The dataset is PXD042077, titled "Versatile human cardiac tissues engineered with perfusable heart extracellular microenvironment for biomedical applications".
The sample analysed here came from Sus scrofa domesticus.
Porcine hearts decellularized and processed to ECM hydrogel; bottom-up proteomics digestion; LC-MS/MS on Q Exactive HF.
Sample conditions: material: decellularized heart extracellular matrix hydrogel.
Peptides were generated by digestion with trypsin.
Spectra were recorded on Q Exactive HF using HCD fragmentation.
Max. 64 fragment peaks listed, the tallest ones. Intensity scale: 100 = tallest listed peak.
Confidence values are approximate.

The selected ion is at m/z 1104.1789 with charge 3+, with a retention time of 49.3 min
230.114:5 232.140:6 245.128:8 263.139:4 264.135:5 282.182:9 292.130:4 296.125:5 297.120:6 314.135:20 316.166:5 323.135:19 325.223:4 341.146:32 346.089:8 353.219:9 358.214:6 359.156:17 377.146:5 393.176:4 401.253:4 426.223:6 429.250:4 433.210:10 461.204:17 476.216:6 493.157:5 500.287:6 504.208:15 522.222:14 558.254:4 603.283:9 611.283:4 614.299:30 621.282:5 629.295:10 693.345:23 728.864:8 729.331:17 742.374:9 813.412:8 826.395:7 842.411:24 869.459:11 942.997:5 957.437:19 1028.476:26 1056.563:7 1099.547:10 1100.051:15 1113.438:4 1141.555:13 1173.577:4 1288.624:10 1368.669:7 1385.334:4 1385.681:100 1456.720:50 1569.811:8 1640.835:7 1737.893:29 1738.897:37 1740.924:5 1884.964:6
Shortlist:
1. ETQYVDDDFPTDFPAIAPFLADIDTSH[Carbamidomethyl]GR, 0.70
Observed mass: 3309.515 Da
Matched peaks: 230.114 -> int TQ; 232.140 -> y2; 245.128 -> int FP; 263.139 -> int YV; 264.135 -> int QY-28; 282.182 -> int PAI; 292.130 -> int QY; 296.125 -> int PTD-18; 314.135 -> int PTD; 316.166 -> int FPA; 341.146 -> b3-18; 346.089 -> int DDD; 353.219 -> int PAIA; 358.214 -> int PFL; 359.156 -> b3; 393.176 -> int TQY; 426.223 -> y3; 429.250 -> int FPAI; 461.204 -> int DFPT; 493.157 -> int DDDF; 504.208 -> b4-18; 522.222 -> b4; 558.254 -> int PTDFP; 603.283 -> b5-18; 614.299 -> y5; 621.282 -> b5; 629.295 -> int PTDFPA; 693.345 -> y12^2; 728.864 -> y13^2; 729.331 -> y6; 842.411 -> y7; 869.459 -> y16^2; 957.437 -> y8; 1028.476 -> y9; 1099.547 -> y20^2; 1100.051 -> y20^2 13C; 1113.438 -> b9; 1141.555 -> y10; 1288.624 -> y11; 1368.669 -> y12-17; 1385.681 -> y12; 1456.720 -> y13; 1569.811 -> y14; 1640.835 -> y15; 1737.893 -> y16; 1738.897 -> y16 13C; 1884.964 -> y17